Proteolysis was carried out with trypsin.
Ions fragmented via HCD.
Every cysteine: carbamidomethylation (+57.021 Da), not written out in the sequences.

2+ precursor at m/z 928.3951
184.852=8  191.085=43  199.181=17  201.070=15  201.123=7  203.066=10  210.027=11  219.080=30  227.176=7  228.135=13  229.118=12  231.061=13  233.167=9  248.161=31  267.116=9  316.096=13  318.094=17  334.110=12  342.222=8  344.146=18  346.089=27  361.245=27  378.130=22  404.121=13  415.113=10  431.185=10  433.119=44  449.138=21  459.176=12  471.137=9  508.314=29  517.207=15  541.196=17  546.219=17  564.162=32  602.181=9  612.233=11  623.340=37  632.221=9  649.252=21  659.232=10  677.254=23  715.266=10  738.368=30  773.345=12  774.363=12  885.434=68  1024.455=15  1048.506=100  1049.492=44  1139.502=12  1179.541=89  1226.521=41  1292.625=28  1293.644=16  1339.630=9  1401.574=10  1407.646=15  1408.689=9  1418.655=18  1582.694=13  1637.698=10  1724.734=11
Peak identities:
a2 191.085
b2-18 201.070
internal DL-28 201.123
internal SD 203.066
b2 219.080
internal DL 229.118
internal DD 231.061
y2 248.161
b3-18 316.096
internal SDD 318.094
b3 334.110
internal DDL 344.146
internal DDD 346.089
y3 361.245
internal FDD 378.130
internal SDDD 433.119
b4 449.138
internal DDDL 459.176
y4 508.314
internal YFDD 541.196
b5 564.162
y5 623.340
a6 649.252
b6-18 659.232
b6 677.254
y6 738.368
y7 885.434
y8 1048.506
y9 1179.541
y10 1292.625
y11 1407.646
y13 1637.698
y14 1724.734
Candidate sequences:
1. MSDDDLMYFDDFLTK, near certain
Modified residues: none
Calculated monoisotopic mass: 1854.7692 Da
Backbone bonds with an ion: 13 of 14
Measured neutral mass: 1854.776 Da
Residues whose order the peaks leave open: T14-K15